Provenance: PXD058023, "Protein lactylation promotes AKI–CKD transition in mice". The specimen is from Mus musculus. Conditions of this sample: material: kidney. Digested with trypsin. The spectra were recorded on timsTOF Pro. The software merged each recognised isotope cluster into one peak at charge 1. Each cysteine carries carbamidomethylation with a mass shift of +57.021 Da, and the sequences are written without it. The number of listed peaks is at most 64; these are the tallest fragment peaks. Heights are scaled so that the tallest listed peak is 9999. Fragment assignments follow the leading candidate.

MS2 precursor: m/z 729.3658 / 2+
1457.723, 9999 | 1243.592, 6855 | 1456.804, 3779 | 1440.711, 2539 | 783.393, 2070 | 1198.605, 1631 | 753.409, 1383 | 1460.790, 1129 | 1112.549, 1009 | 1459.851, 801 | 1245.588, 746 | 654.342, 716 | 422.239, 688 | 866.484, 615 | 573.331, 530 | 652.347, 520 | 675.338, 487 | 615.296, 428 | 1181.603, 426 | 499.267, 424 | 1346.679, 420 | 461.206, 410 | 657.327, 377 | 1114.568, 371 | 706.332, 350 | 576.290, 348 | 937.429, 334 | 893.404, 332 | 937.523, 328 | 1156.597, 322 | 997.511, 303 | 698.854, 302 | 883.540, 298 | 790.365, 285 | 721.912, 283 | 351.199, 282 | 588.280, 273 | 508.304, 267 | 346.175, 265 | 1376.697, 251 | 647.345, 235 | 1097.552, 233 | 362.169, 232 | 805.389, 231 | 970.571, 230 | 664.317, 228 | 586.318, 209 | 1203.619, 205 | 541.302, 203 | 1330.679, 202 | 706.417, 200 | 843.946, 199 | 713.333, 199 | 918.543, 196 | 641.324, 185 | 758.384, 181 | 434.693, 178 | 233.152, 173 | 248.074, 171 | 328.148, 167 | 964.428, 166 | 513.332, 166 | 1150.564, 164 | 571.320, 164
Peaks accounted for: 346.175 b3, 351.199 y3, 422.239 y4, 461.206 b4, 499.267 y8^2, 576.290 internal K(hib)MMV, 647.345 a5, 652.347 y6, 657.327 b5-H2O, 675.338 b5, 783.393 y7, 937.429 b7, 997.511 y8, 1112.549 y9, 1243.592 y10, 1457.723 prec
Best hit: TIMDK(hib)MMVAGFK
Reliability: 90%
Mods: hydroxyisobutyrylation on K5 | Molecular formula: C64H108N14O18S3 | Theoretical neutral mass: 1456.7128 Da | Precursor mass error: +2.9 ppm | Matched intensity: 51% | Cleavages seen: 8 of 11 | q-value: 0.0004 | Species: Mus musculus | Stretches of unproven order: T1-I2, G10-K12